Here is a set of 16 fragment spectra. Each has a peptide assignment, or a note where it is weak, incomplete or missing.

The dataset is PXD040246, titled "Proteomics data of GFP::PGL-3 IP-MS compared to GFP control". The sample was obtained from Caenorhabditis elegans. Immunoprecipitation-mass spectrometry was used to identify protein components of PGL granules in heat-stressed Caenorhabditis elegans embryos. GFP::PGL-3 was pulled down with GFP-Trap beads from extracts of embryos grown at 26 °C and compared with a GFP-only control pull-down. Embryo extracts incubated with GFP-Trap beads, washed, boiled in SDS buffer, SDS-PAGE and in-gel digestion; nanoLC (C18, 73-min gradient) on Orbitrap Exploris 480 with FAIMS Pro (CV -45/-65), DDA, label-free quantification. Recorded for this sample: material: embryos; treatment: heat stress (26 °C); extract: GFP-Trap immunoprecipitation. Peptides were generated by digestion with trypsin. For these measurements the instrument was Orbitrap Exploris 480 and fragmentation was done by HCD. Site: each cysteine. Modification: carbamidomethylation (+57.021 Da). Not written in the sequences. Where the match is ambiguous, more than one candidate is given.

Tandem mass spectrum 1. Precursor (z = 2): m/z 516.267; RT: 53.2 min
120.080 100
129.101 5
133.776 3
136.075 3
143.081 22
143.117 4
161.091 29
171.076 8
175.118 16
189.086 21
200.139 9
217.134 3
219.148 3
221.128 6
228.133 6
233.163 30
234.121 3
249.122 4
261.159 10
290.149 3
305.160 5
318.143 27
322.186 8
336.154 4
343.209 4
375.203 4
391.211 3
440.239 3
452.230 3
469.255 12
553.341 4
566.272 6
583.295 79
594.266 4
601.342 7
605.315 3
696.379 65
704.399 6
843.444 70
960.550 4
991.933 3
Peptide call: STFINFFR [very strong, 99%]
Formula: C50H70N12O12
Protein: Alanine--tRNA ligase, cytoplasmic (aars-2, O01541)
Position in protein: 11-18
Observed mass: 1030.519 Da
Order not shown by the fragments: S1-T2
Fragment matches: immonium F 120.08 | a2 161.09 | b2-H2O 171.08 | y1 175.12 | b2 189.09 | internal-IN-CO 200.14 | internal-TF-CO 221.13 | internal-IN 228.13 | internal-FI-CO 233.16 | internal-TF 249.12 | internal-FI 261.16 | y2-NH3 305.16 | b3-H2O 318.14 | y2 322.19 | b3 336.15 | internal-FIN 375.20 | y3-NH3 452.23 | y3 469.26 | y4-NH3 566.27 | y4 583.30 | y5 696.38 | y6 843.44

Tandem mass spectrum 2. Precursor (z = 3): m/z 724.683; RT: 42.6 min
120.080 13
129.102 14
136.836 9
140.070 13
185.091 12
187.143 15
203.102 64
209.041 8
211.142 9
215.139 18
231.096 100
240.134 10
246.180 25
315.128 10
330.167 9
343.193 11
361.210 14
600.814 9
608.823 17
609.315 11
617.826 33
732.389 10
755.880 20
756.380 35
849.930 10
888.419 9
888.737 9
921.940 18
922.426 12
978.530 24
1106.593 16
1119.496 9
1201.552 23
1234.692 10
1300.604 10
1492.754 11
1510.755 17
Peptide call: TEVGSSTPLVDEIM[Oxidation]QHADVK [strong, 90%]
Formula: C91H150N24O35S
Protein: WD_REPEATS_REGION domain-containing protein (npp-23, Q17872)
Position in protein: 19-38
Observed mass: 2171.027 Da
Order not shown by the fragments: T1-E2, G4-S5, S6-T7, P8-L9, D11-A17, V19-K20
Fragment matches: y1-H2O 129.10 | a2 203.10 | internal-PL 211.14 | b2 231.10 | y2 246.18 | b3 330.17 | y3-H2O 343.19 | y3 361.21 | y13++ 755.88 | y13++ isotope 756.38 | y15++ 849.93 | y17++ 921.94 | y10 1201.55 | y11 1300.60 | y13-H2O 1492.75 | y13 1510.76

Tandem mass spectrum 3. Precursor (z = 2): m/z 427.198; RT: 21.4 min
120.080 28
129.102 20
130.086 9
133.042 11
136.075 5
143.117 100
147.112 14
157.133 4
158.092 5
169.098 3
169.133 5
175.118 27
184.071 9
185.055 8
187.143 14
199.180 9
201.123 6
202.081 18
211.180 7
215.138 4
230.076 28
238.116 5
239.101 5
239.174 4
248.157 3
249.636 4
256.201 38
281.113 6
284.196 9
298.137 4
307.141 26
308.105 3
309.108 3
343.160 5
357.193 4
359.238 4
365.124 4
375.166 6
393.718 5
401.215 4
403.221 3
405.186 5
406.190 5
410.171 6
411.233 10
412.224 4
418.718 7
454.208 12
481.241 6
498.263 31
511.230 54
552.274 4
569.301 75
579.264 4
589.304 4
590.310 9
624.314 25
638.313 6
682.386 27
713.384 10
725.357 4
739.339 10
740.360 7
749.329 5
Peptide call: NDLGFCK [very strong, 99%]
Formula: C36H56N10O12S
Protein: LUC7 related splicing factor homolog (CELE_Y119D3B.12, H2L0S8)
Position in protein: 53-59
Observed mass: 852.381 Da
Order not shown by the fragments: none
Fragment matches: immonium F 120.08 | y1-H2O 129.10 | y1-NH3 130.09 | immonium C(cam) 133.04 | y1 147.11 | a2 202.08 | b2 230.08 | y2 307.14 | b3 343.16 | internal-GFC 365.12 | y3 454.21 | y4 511.23 | y5 624.31 | y6 739.34

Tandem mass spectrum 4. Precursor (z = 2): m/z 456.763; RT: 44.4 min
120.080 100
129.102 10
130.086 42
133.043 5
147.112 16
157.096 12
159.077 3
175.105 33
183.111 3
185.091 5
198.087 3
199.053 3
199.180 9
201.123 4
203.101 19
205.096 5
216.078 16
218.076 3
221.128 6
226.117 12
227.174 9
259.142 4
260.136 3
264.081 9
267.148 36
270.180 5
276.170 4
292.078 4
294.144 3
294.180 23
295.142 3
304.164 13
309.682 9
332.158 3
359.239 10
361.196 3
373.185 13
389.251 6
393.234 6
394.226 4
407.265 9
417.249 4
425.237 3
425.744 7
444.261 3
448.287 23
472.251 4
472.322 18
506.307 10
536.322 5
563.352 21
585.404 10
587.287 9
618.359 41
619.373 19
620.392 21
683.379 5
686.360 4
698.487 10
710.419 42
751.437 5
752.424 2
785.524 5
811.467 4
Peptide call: TTFGVIFK [very strong, 99%]
Formula: C45H69N9O11
Protein: FANCD2 (fcd-2, Q9U2H4)
Position in protein: 1246-1253
Observed mass: 911.511 Da
Order not shown by the fragments: G4-V5
Fragment matches: immonium F 120.08 | y1-H2O 129.10 | y1-NH3 130.09 | y1 147.11 | internal-GV 157.10 | a2 175.11 | b2-H2O 185.09 | b2 203.10 | internal-FG 205.10 | internal-GVI 270.18 | y2-H2O 276.17 | y2 294.18 | internal-FGV 304.16 | b3-H2O 332.16 | y3-H2O 389.25 | y3 407.27 | internal-FGVI 417.25 | y5 563.35 | y6 710.42 | y7 811.47

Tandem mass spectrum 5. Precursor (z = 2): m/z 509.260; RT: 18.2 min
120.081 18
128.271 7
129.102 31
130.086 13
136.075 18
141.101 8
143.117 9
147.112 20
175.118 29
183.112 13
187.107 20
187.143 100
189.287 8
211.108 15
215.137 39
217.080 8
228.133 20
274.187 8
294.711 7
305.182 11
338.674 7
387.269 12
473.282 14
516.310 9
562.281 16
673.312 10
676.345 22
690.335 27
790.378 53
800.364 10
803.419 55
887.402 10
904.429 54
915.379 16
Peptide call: INNCEIVR [very strong, 99%]
Formula: C41H72N14O14S
Protein: Peptidyl-prolyl cis-trans isomerase sig-7 (sig-7, G5EEW6)
Position in protein: 267-274
Observed mass: 1016.505 Da
Order not shown by the fragments: none
Fragment matches: y1 175.12 | b2-NH3 211.11 | b2 228.13 | y2 274.19 | y5++ 338.67 | y3 387.27 | y4 516.31 | y5 676.35 | y6 790.38 | y7-NH3 887.40 | y7 904.43

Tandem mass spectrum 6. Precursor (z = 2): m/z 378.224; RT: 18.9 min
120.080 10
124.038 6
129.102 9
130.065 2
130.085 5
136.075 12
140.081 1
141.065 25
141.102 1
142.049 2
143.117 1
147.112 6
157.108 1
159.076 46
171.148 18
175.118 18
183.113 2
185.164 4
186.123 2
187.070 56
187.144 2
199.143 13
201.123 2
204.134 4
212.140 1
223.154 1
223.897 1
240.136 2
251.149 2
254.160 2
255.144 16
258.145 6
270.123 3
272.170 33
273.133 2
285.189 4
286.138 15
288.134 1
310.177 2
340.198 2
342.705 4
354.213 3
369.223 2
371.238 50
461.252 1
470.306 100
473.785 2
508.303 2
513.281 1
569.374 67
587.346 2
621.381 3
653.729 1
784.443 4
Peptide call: GEVVVPR [very strong, 99%]
Formula: C33H58N10O10
Observed mass: 754.433 Da
Order not shown by the fragments: G1-E2
Fragment matches: y1-H2O 157.11 | a2 159.08 | internal-VV-CO 171.15 | y1 175.12 | b2 187.07 | internal-VV 199.14 | y2-H2O 254.16 | y2-NH3 255.14 | a3 258.15 | y2 272.17 | y5++ 285.19 | b3 286.14 | y3-NH3 354.21 | y3 371.24 | y4 470.31 | y5 569.37

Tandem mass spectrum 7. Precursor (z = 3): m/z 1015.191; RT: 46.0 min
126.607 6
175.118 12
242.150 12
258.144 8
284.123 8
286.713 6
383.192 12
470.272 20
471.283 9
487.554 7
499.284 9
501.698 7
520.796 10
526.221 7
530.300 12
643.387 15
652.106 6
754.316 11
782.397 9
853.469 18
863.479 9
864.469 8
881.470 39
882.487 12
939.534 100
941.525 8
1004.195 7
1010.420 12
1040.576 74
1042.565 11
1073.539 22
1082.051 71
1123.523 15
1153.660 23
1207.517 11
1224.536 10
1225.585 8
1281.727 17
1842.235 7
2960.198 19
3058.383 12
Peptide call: LQSGLPDAVPGQENGGNQQITPAQLNQLR [strong, 90%]
Formula: C128H211N41O45
Protein: SWI/SNF chromatin remodeling complex core catalytic subunit swsn-4 (swsn-4, G5EF53)
Position in protein: 68-96
Observed mass: 3042.551 Da
Order not shown by the fragments: L1-Q2, S3-L5, P6-A8, P10-Q18, P22-Q24, N26-L28
Fragment matches: y1 175.12 | b2 242.15 | internal-SGL 258.14 | internal-PDA 284.12 | internal-GLPD 383.19 | y8++ 470.27 | b5 499.28 | y9++ 520.80 | internal-PGQEN 526.22 | y4 530.30 | y5 643.39 | b8 782.40 | b9 881.47 | y8 939.53 | y9 1040.58 | y20-NH3++ 1073.54 | y20++ 1082.05 | y10 1153.66 | y11 1281.73

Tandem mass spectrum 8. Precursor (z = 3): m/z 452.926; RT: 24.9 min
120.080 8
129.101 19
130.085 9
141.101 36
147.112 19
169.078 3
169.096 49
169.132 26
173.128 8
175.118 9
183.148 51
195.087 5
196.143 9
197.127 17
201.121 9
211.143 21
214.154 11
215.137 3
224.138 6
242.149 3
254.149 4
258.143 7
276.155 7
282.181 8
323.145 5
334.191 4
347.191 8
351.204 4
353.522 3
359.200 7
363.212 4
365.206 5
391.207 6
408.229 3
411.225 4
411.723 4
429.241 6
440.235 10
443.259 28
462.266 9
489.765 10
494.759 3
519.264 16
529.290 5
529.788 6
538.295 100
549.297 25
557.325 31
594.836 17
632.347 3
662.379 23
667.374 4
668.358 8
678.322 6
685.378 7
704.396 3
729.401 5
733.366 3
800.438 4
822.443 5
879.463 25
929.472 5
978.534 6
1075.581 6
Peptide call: APLPVGHQPLAEK [very strong, 99%]
Formula: C62H101N17O17
Protein: Piwi-like protein (sago-1, A0A0T7CIX3)
Position in protein: 20-32
Observed mass: 1355.756 Da
Order not shown by the fragments: A1-P2, P9-L10
Fragment matches: y1-H2O 129.10 | y1-NH3 130.09 | a2 141.10 | y1 147.11 | b2 169.10 | internal-PV-CO 169.13 | internal-PL-CO 183.15 | internal-GH 195.09 | internal-PV 197.13 | internal-PL 211.14 | internal-PVG 254.15 | y2-H2O 258.14 | y2 276.16 | b3 282.18 | internal-GHQ 323.15 | y6-H2O++ 334.19 | y3 347.19 | y10+++ 359.20 | internal-PVGH 391.21 | y7++ 411.72 | y8++ 440.24 | y9++ 489.77 | internal-PVGHQ 519.26 | y10-H2O++ 529.29 | y10-NH3++ 529.79 | y10++ 538.30 | y5 557.33 | y11++ 594.84 | y6-H2O 667.37 | y6-NH3 668.36 | y6 685.38 | b8 800.44 | y7 822.44 | y8 879.46 | y9 978.53 | y10 1075.58

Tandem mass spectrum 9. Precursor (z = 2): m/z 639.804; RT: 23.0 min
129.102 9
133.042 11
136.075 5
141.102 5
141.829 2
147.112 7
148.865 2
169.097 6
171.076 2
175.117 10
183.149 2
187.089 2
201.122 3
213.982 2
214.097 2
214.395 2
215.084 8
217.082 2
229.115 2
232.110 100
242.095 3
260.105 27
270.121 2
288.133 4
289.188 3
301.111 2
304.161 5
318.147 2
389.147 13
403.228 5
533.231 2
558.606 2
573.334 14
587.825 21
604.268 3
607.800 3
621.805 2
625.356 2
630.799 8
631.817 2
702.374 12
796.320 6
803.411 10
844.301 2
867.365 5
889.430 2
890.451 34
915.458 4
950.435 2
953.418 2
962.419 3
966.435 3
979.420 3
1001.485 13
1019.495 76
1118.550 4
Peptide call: CVESTEGLVER [very strong, 99%]
Formula: C51H87N15O21S
Protein: Tubulin--tyrosine ligase-like protein 12 (ttll-12, Q09512)
Position in protein: 96-106
Observed mass: 1277.593 Da
Order not shown by the fragments: G7-L8
Fragment matches: a1 133.04 | y1 175.12 | internal-VE-CO 201.12 | internal-ES 217.08 | internal-VE 229.12 | a2 232.11 | b2-H2O 242.10 | b2 260.11 | y2 304.16 | b3 389.15 | y3 403.23 | y5 573.33 | precursor-H2O++ 630.80 | y6 702.37 | y7 803.41 | y8 890.45 | y9-H2O 1001.49 | y9 1019.50 | y10 1118.55

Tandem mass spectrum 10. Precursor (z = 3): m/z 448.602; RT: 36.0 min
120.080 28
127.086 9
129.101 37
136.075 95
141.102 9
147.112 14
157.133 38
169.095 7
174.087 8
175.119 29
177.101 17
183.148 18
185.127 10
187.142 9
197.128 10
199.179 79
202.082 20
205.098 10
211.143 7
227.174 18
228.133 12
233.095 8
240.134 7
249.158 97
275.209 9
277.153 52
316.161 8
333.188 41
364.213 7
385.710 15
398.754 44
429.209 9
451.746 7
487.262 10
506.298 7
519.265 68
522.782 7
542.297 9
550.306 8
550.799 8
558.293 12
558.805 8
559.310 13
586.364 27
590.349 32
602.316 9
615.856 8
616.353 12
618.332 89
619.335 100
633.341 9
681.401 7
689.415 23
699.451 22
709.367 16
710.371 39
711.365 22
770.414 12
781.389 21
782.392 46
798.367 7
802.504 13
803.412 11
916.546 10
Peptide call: LLNSNLVDSLKK [very strong, 99%]
Formula: C59H106N16O19
Protein: glucuronosyltransferase (ugt-57, Q19082)
Position in protein: 120-131
Observed mass: 1342.784 Da
Order not shown by the fragments: N3-S4, D8-L10
Fragment matches: y1-H2O 129.10 | y1 147.11 | a2 199.18 | b2 227.17 | y2 275.21 | b5 542.30 | y10-H2O++ 550.31 | y10-NH3++ 550.80 | y10++ 559.31 | y5 590.35 | y11++ 615.86 | y11++ isotope 616.35 | y6 689.42 | y7 802.50 | y8 916.55

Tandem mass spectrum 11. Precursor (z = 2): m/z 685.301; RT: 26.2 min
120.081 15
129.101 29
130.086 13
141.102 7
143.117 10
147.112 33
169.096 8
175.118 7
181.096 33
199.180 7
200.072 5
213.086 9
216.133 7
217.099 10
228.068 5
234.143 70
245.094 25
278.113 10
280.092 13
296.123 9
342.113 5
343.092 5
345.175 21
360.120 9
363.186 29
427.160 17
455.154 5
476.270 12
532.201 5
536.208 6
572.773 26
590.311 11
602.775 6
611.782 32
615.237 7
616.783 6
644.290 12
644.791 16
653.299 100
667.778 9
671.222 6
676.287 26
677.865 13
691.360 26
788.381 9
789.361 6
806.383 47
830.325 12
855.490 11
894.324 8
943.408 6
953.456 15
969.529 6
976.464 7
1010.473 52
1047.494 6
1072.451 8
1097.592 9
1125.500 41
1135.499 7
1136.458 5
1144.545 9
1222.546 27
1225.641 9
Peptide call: M[Oxidation]PDGFDTNIESK [very strong, 99%]
Formula: C57H88N14O23S
Protein: Zygote defective protein 9 (zyg-9, G5EEM5)
Position in protein: 302-313
Observed mass: 1368.587 Da
Order not shown by the fragments: none
Fragment matches: immonium F 120.08 | y1-H2O 129.10 | y1-NH3 130.09 | y1 147.11 | b2-CH4SO 181.10 | internal-PD 213.09 | y2-H2O 216.13 | a2 217.10 | y2 234.14 | b2 245.09 | b3-CH4SO 296.12 | b3-H2O 342.11 | y3-H2O 345.18 | b3 360.12 | y3 363.19 | y4 476.27 | internal-PDGFD 532.20 | y5 590.31 | y11-H2O++ 602.78 | y11++ 611.78 | b6-CH4SO 615.24 | precursor-CH4SO++ 653.30 | precursor-H2O++ 676.29 | y6 691.36 | y7-H2O 788.38 | y7-NH3 789.36 | y7 806.38 | b8-CH4SO 830.33 | b8 894.32 | b9-CH4SO 943.41 | y8 953.46 | y9 1010.47 | b10-CH4SO 1072.45 | y10 1125.50 | b10 1136.46 | y11 1222.55

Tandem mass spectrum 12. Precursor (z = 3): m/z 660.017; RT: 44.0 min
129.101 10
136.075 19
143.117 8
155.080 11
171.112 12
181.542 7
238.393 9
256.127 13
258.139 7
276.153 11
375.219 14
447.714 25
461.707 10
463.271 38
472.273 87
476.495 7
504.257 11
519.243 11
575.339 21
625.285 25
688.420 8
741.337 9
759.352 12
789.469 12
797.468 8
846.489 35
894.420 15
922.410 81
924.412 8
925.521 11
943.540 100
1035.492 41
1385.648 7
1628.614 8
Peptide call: LGEDSKEYIPGTLSIVEK [very strong, 99%]
Formula: C88H144N20O31
Protein: TBC1 domain family member 15 (tbc-14, A0A164D380)
Position in protein: 48-65
Observed mass: 1977.029 Da
Order not shown by the fragments: L1-G2, E3-E7, S14-I15, E17-K18
Fragment matches: y1-H2O 129.10 | immonium Y 136.08 | a2 143.12 | internal-PG 155.08 | b2 171.11 | internal-PGT 256.13 | y2-H2O 258.14 | y2 276.15 | y3 375.22 | b8++ 461.71 | y9-H2O++ 463.27 | y9++ 472.27 | y5 575.34 | y6 688.42 | b7-H2O 741.34 | b7 759.35 | y7 789.47 | y8 846.49 | a8 894.42 | b8 922.41 | y9-H2O 925.52 | y9 943.54 | b9 1035.49

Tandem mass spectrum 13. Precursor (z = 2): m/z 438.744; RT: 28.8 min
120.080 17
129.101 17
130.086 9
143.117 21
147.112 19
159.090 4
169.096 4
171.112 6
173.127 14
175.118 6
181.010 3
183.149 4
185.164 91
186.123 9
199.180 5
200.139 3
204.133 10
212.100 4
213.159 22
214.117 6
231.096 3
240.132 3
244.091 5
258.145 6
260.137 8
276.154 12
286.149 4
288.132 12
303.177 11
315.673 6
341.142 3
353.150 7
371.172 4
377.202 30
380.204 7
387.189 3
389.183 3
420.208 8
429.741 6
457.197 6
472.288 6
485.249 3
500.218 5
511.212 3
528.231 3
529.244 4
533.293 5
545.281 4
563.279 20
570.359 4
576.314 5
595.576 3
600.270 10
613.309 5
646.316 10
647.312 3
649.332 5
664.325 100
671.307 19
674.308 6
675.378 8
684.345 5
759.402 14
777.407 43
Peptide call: VLTWTEK [very strong, 99%]
Formula: C41H65N9O12
Protein: Replication factor C subunit 4 (rfc-4, P53016)
Position in protein: 14-20
Observed mass: 875.473 Da
Order not shown by the fragments: none
Fragment matches: y1-H2O 129.10 | y1-NH3 130.09 | y1 147.11 | immonium W 159.09 | a2 185.16 | b2 213.16 | internal-TE 231.10 | y2-H2O 258.15 | internal-TW-CO 260.14 | y2 276.15 | internal-TW 288.13 | internal-TWT-H2O 371.17 | y3 377.20 | y6-H2O++ 380.20 | internal-TWT 389.18 | precursor-H2O++ 429.74 | y4 563.28 | y5-H2O 646.32 | y5 664.33 | y6-H2O 759.40 | y6 777.41

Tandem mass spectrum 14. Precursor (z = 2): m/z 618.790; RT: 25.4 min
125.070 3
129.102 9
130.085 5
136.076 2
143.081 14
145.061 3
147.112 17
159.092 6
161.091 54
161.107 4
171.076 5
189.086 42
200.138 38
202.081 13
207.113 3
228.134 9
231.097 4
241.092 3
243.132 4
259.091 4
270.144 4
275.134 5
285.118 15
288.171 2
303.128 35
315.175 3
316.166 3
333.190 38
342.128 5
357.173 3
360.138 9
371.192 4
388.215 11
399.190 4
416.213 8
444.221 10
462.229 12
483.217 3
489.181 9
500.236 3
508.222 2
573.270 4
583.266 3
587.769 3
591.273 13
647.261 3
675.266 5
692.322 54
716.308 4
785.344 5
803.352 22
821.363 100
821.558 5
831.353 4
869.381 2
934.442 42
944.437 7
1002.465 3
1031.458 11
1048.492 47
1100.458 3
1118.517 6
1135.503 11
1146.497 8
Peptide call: TSNIETEEWK [very strong, 99%]
Formula: C53H81N13O21
Protein: Protein SEC13 homolog (npp-20, Q9N4A7)
Position in protein: 237-246
Observed mass: 1235.565 Da
Order not shown by the fragments: T1-S2
Fragment matches: y1-H2O 129.10 | y1-NH3 130.09 | y1 147.11 | immonium W 159.09 | a2 161.09 | b2-H2O 171.08 | b2 189.09 | internal-NI-CO 200.14 | internal-SN 202.08 | internal-NI 228.13 | internal-ET 231.10 | internal-IE 243.13 | internal-EE 259.09 | a3 275.13 | b3-H2O 285.12 | b3 303.13 | y2-NH3 316.17 | y2 333.19 | internal-ETE-H2O 342.13 | internal-NIE 357.17 | internal-ETE 360.14 | a4 388.22 | b4 416.21 | y3-H2O 444.22 | y3 462.23 | internal-ETEE 489.18 | y4 591.27 | y5 692.32 | y6-H2O 803.35 | y6 821.36 | y7 934.44 | y8-NH3 1031.46 | y8 1048.49

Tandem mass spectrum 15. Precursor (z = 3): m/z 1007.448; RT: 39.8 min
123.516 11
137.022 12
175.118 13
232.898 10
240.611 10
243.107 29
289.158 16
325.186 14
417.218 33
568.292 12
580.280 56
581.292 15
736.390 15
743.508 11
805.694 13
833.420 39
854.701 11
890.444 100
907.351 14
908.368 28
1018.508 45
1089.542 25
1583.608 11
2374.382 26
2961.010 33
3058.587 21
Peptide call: WGMQNQYPVQNQYM[Oxidation]M[Oxidation]AQGPGVYQNR [moderate, 80%]; else WGM[Oxidation]QNQYPVQNQYM[Oxidation]MAQGPGVYQNR [very weak, 5%]; else WGM[Oxidation]QNQYPVQNQYMM[Oxidation]AQGPGVYQNR [very weak, 5%]
These differ only in where the modification sits.
Observed mass: 3019.322 Da
Fragment matches under the best match: y1 175.12 | internal-QN 243.11 | y2 289.16 | internal-PVQ 325.19 | y3 417.22 | y4 580.28 | y7 833.42 | y8 890.44 | b7 908.37 | y9 1018.51 | y10 1089.54

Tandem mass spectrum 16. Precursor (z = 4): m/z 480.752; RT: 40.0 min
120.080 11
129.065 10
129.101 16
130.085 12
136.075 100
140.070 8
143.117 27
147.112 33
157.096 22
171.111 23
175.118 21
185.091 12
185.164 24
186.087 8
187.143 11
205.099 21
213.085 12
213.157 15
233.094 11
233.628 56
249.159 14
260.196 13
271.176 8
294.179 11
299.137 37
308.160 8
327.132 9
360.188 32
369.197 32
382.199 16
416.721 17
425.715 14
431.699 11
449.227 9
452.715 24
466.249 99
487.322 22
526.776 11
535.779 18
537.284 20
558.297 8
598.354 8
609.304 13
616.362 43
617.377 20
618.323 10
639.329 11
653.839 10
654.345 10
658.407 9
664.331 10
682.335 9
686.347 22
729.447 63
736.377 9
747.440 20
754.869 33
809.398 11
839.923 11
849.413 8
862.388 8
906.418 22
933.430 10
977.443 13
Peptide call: LGAGLSDAEEIKSHAFFK [strong, 90%]
Formula: C87H134N22O27
Protein: Ribosomal protein S6 kinase beta (rsks-1, Q9NAH6)
Position in protein: 328-345
Observed mass: 1918.979 Da
Order not shown by the fragments: L1-G2, G4-L5, S6-D7, E9-K12, S13-F16
Fragment matches: immonium F 120.08 | y1-H2O 129.10 | y1-NH3 130.09 | a2 143.12 | y1 147.11 | b2 171.11 | y2 294.18 | y10++ 618.32 | y11++ 653.84 | y11++ isotope 654.35 | y6 736.38 | y13++ 754.87 | y15++ 839.92